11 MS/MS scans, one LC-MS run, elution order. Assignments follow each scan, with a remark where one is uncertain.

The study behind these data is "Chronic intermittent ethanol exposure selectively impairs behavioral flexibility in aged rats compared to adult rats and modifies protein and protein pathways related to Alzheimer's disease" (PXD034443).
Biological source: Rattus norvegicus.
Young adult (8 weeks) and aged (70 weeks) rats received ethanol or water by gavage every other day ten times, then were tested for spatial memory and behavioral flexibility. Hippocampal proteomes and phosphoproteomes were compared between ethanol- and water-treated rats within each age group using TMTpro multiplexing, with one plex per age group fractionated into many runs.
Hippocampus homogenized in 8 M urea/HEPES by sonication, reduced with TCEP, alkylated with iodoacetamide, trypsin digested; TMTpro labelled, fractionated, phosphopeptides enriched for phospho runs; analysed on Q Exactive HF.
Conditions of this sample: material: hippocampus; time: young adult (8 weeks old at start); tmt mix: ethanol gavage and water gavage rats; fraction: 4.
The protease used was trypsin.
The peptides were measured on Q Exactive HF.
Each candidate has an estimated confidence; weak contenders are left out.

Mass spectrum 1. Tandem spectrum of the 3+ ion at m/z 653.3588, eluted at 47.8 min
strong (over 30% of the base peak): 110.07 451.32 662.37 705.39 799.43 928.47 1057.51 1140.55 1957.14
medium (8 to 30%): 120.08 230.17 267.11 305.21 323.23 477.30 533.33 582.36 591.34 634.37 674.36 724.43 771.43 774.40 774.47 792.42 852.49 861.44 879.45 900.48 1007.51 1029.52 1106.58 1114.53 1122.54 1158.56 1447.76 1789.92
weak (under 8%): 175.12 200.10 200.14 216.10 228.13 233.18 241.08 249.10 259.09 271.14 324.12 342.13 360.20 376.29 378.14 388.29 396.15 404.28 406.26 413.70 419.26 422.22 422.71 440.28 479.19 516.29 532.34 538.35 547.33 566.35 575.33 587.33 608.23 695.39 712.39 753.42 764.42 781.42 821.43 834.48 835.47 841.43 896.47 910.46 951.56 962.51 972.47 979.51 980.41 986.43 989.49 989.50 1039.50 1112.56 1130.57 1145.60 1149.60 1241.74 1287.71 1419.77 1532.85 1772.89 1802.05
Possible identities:
#1 (tmtpro)-TANNSSQVQAAMK(tmtpro): 99%
Peak annotations:
  451.32 y1
  705.39 b4
  792.42 b5
  582.36 y2
  724.43 y4
  1007.51 b7
  861.44 b6-H2O
  591.34 b3
  879.45 b6
  1106.58 b8
  774.40 b5-H2O
  852.49 y5
  305.21 cleaved tag
  477.30 b2
  835.47 y5-NH3
  406.26 b1
  764.42 a5
  951.56 y6
  979.51 a7
  271.14 internal QAA
  989.50 b7-H2O

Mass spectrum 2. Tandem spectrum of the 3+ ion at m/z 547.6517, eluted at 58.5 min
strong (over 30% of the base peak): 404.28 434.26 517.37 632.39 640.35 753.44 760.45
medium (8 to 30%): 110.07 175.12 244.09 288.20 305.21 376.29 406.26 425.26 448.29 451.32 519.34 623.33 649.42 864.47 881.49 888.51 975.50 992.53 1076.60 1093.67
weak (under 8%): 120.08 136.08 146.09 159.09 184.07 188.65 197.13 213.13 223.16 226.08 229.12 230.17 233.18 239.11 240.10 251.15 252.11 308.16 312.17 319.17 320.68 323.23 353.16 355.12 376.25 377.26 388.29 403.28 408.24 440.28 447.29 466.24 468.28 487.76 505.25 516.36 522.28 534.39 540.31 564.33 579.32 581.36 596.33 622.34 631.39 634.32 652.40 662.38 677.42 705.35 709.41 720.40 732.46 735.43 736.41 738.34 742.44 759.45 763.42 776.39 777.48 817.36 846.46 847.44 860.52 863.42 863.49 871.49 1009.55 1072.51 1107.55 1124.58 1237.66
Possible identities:
#1 (tmtpro)-VLN(deam)QQLTNHIR: 99%
Peak annotations:
  632.39 b3
  640.35 y5
  404.28 b1
  753.44 y6
  517.37 b2
  760.45 b4
  175.12 y1
  881.49 y7
  110.07 H immonium
  864.47 y7-NH3
  888.51 b5
  305.21 cleaved tag
  376.29 a1
  425.26 y3
  992.53 y8-NH3
  244.09 internal N(deam)Q
  288.20 y2
  623.33 y5-NH3
  229.12 internal LN(deam)
  736.41 y6-NH3
  732.46 a4
  522.28 y4-NH3
  353.16 internal TNH
  408.24 y3-NH3
  1009.55 y8
  1237.66 y10
  1124.58 y9
  735.43 y6-H2O
  466.24 internal LTNH
  320.68 y5 2+
  860.52 a5
  252.11 internal NH
  871.49 b5-NH3
  742.44 b4-H2O
  622.34 y5-H2O
  251.15 internal HI
  213.13 y3 2+
  863.49 y7-H2O
  1107.55 y9-NH3
  312.17 y5-NH3 2+
  223.16 internal HI-CO

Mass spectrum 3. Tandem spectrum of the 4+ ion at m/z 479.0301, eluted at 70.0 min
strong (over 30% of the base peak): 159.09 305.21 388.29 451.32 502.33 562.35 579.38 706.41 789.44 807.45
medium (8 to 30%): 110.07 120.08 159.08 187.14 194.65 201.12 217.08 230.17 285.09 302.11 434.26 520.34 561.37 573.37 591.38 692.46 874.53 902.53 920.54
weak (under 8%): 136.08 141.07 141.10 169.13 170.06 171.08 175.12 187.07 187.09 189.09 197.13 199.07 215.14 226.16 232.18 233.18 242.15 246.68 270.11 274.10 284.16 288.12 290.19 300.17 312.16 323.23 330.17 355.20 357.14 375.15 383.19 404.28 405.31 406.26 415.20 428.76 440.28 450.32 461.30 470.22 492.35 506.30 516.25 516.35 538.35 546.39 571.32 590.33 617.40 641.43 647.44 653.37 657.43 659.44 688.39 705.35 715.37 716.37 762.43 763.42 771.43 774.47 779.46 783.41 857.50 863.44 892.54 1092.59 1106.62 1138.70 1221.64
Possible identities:
#1 K(tmtpro)SADTLWDIQK(tmtpro): 98%
Peak annotations:
  451.32 y1
  159.09 W immonium
  579.38 y2
  562.35 y2-NH3
  305.21 cleaved tag
  807.45 b5
  706.41 b4
  789.44 b5-H2O
  502.33 b2-H2O
  520.34 b2
  561.37 y2-H2O
  920.54 b6
  591.38 b3
  902.53 b6-H2O
  302.11 internal WD
  187.14 internal TL-CO
  217.08 internal DT
  692.46 y3
  573.37 b3-H2O
  159.08 internal SA
  415.20 internal LWD
  274.10 internal SAD
  892.54 a6
  312.16 internal DTL-H2O
  270.11 internal ADT-H2O
  288.12 internal ADT
  405.31 a1
  779.46 a5
  199.07 internal DT-H2O
  215.14 internal TL
  688.39 b4-H2O
  226.16 y1 2+
  187.07 internal AD
  1106.62 b7
  189.09 internal DT-CO
  300.17 internal LW
  1221.64 b8
  516.25 internal DTLW
  375.15 internal SADT
  290.19 y2 2+
  492.35 a2
  197.13 internal TL-H2O
  141.07 internal SA-H2O
  242.15 internal IQ
  330.17 internal DTL

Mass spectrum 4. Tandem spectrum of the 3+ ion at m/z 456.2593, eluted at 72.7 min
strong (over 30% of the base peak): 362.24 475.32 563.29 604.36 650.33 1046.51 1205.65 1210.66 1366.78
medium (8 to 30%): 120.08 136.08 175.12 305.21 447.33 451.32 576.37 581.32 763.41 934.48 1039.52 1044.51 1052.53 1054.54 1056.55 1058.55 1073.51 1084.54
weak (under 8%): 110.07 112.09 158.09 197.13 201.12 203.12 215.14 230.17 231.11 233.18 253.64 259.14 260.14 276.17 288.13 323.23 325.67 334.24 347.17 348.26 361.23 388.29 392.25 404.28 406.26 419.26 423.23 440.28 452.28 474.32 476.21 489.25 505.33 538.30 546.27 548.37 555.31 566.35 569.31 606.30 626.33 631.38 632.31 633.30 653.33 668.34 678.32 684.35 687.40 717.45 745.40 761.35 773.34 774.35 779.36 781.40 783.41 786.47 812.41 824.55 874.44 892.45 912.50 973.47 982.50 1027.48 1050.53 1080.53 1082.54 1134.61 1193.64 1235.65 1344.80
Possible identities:
#1 (tmtpro)-GLEISGT(-h2o)FTR: 90%
Peak annotations:
  650.33 y6
  604.36 b3
  475.32 b2
  362.24 b1
  563.29 y5
  763.41 y7
  576.37 a3
  447.33 a2
  120.08 F immonium
  305.21 cleaved tag
  175.12 y1
  786.47 b5-H2O
  632.31 y6-H2O
  276.17 y2
  423.23 y3
  158.09 y1-NH3
  717.45 b4
  203.12 y3-H2O 2+
  259.14 y2-NH3
  325.67 y6 2+
  633.30 y6-NH3
  874.44 y8-H2O
  892.45 y8
  288.13 internal GT(-h2o)F
  489.25 y4-NH3
  745.40 y7-H2O
  546.27 y5-NH3
  334.24 a1
  231.11 internal T(-h2o)F
  112.09 R-NH3 immonium
  253.64 y4 2+
  201.12 internal IS

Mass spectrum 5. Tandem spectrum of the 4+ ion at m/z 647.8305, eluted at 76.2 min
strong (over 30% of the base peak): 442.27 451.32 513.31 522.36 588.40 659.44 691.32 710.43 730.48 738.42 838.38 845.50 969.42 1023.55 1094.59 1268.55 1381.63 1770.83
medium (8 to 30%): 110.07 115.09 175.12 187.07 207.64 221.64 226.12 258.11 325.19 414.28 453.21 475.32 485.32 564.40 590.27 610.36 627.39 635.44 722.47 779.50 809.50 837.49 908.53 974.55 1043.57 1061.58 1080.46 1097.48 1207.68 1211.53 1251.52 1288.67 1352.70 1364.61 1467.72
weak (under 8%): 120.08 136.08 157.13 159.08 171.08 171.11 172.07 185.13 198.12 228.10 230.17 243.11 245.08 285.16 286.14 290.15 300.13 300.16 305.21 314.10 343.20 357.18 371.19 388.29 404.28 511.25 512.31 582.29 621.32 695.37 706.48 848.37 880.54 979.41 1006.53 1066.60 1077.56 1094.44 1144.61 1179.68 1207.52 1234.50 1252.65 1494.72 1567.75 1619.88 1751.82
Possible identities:
#1 (tmtpro)-HAPQVADAILGNQMFTHYDR: 99%
Peak annotations:
  513.31 b2
  1023.55 b7
  1094.59 b8
  738.42 b4
  1268.55 y10
  838.38 y6
  442.27 b1
  969.42 y7
  1381.63 y11
  691.32 y5
  710.43 a4
  590.27 y4
  837.49 b5
  226.12 internal PQ
  258.11 internal ADA
  175.12 y1
  809.50 a5
  1207.68 b9
  610.36 b3
  1251.52 y10-NH3
  1097.48 y8
  453.21 y3
  1211.53 y9
  1080.46 y8-NH3
  908.53 b6
  221.64 b1 2+
  1364.61 y11-NH3
  414.28 a1
  110.07 H immonium
  485.32 a2
  187.07 internal AD
  325.19 internal PQV
  371.19 internal ADAI
  136.08 Y immonium
  305.21 cleaved tag
  1077.56 b8-NH3
  120.08 F immonium
  290.15 y2
  300.16 internal DAI
  1006.53 b7-NH3
  1066.60 a8
  1179.68 a9
  300.13 internal GNQ
  157.13 internal AI-CO
  198.12 internal PQ-CO
  511.25 internal PQVAD
  1494.72 y12
  286.14 internal VAD
  357.18 internal VADA
  1751.82 y15
  159.08 internal AD-CO
  172.07 internal GN
  582.29 internal PQVADA
  243.11 internal NQ
  285.16 internal LGN
  185.13 internal AI
  171.11 internal VA
  1619.88 b13

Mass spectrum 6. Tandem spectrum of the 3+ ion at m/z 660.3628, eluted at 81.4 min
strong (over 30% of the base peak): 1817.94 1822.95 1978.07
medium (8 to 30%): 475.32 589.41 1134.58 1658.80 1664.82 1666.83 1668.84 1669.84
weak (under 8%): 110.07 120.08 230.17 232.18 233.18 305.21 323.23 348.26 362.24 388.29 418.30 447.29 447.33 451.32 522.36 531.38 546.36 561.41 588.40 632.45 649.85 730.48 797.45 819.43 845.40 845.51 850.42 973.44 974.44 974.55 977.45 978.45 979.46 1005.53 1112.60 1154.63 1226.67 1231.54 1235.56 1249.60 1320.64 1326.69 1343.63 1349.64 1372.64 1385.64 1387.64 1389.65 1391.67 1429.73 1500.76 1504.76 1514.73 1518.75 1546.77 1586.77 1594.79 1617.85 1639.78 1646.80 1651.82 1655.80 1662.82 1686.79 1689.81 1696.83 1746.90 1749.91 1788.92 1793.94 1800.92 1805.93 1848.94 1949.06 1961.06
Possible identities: no reliable match

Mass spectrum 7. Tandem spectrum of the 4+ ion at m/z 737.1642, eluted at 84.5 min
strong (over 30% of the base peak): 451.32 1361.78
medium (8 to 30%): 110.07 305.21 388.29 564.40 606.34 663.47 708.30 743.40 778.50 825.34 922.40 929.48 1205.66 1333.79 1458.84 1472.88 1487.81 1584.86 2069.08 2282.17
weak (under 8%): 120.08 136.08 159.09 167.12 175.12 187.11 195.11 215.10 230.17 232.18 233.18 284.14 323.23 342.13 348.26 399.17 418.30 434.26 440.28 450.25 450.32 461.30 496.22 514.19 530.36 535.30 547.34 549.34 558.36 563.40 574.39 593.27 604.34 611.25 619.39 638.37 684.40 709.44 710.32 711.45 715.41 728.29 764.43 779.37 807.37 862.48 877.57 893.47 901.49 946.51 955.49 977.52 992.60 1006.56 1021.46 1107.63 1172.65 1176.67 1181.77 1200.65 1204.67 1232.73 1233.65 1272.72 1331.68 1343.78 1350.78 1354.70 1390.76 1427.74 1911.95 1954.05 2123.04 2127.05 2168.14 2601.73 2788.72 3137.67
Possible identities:
#1 (tmtpro)-ETAHWK(tmtpro)PPPWN(deam)DVDVLK(tmtpro): 99%
Peak annotations:
  1361.78 b6
  451.32 y1
  564.40 y2
  743.40 b4
  778.50 y4
  1487.81 y10
  1333.79 a6
  110.07 H immonium
  2069.08 b12
  708.30 internal PPPWN(deam)D
  1458.84 b7
  1584.86 y11
  606.34 b3
  305.21 cleaved tag
  663.47 y3
  929.48 b5
  611.25 internal PPWN(deam)D
  159.09 W immonium
  593.27 internal PPPWN(deam)
  715.41 a4
  1390.76 y9
  901.49 a5
  187.11 internal DV-CO
  728.29 internal PWN(deam)DVD
  496.22 internal PPWN(deam)
  1107.63 y7
  992.60 y6
  877.57 y5
  434.26 b1
  514.19 internal PWN(deam)D
  1954.05 b11
  1343.78 b6-H2O
  535.30 b2
  619.39 internal WK(tmtpro)
  2168.14 b13
  215.10 internal DV
  530.36 internal K(tmtpro)P
  167.12 internal PP-CO
  710.32 internal PPWN(deam)DV
  399.17 internal PWN(deam)
  284.14 internal PW
  195.11 internal PP

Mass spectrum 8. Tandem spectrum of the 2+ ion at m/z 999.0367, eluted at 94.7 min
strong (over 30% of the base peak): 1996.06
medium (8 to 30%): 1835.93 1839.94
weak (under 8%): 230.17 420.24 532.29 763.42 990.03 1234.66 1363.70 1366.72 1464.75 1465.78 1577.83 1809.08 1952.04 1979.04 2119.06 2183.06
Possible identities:
#1 (tmtpro)-DLTEFQTNLVPYPR: 90%
Peak annotations:
  1577.83 y13
  532.29 y4
  1465.78 b10
  420.24 b1
  1234.66 y10
  990.03 precursor-H2O 2+
  1366.72 b9
  1464.75 y12
  763.42 b4
  1363.70 y11

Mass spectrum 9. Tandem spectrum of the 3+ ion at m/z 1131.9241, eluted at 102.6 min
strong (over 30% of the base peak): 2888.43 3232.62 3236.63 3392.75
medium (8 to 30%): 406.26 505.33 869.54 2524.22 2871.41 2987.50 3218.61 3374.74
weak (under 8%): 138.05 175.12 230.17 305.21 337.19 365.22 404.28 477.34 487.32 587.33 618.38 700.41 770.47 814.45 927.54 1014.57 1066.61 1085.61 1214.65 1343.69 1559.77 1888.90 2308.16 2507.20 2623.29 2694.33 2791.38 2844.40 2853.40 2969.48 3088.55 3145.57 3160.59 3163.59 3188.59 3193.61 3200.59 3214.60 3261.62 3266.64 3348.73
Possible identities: unassigned

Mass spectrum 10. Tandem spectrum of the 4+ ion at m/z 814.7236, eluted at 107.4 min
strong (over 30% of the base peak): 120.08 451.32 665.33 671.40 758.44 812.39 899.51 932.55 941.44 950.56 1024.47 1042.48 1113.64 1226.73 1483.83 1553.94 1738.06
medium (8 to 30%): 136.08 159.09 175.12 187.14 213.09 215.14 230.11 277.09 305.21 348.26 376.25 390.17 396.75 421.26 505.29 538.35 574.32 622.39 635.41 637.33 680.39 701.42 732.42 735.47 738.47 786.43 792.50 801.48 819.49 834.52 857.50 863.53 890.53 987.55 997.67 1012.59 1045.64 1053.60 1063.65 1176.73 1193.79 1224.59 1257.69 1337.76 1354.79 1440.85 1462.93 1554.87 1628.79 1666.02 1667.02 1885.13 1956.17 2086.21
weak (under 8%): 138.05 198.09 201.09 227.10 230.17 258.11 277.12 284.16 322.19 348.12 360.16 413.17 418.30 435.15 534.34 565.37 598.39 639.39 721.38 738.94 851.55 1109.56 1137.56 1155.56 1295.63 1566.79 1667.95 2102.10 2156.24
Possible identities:
#1 (tmtpro)-FK(tmtpro)IPVSC(cam)LIAFAEALEVGYSK(tmtpro) isolated at M+1: 99%
Peak annotations:
  1738.06 b10
  120.08 F immonium
  1553.94 b8
  451.32 y1
  899.51 y14-NH3 2+
  758.44 y4
  1440.85 b7
  538.35 y2
  1885.13 b11
  1667.02 b9
  136.08 Y immonium
  701.42 y3
  997.67 b3
  1956.17 b12
  1193.79 b5
  857.50 y5
  305.21 cleaved tag
  284.16 internal PVS
  2156.24 b14

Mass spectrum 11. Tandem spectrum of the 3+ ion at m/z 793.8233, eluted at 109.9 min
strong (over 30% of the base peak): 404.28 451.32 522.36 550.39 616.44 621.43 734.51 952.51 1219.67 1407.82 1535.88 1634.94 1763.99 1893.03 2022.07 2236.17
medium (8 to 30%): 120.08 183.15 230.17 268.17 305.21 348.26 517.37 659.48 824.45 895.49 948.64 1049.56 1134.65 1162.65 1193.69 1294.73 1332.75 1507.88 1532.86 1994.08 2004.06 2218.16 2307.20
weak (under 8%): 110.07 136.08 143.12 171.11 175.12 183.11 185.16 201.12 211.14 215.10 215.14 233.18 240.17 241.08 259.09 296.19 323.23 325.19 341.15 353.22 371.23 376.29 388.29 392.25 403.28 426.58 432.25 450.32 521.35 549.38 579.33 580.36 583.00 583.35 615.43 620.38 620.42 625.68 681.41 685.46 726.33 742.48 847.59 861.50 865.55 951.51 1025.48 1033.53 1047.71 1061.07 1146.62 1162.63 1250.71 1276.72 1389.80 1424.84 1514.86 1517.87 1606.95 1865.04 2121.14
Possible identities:
#1 (tmtpro)-VLVC(triox)GAGPIGIVTLLVAK(tmtpro): 90%
Peak annotations:
  451.32 y1
  621.43 y3
  522.36 y2
  952.51 b7
  616.44 b3
  734.51 y4
  1219.67 b10
  404.28 b1
  895.49 b6
  1162.65 b9
  517.37 b2
  1134.65 a9
  824.45 b5
  1332.75 b11
  305.21 cleaved tag
  1049.56 b8
  268.17 internal GPI
  1532.86 b13
  948.64 y6
  1047.71 y7
  325.19 internal GPIG
  847.59 y5
  1514.86 b13-H2O
  376.29 a1
  371.23 internal GIVT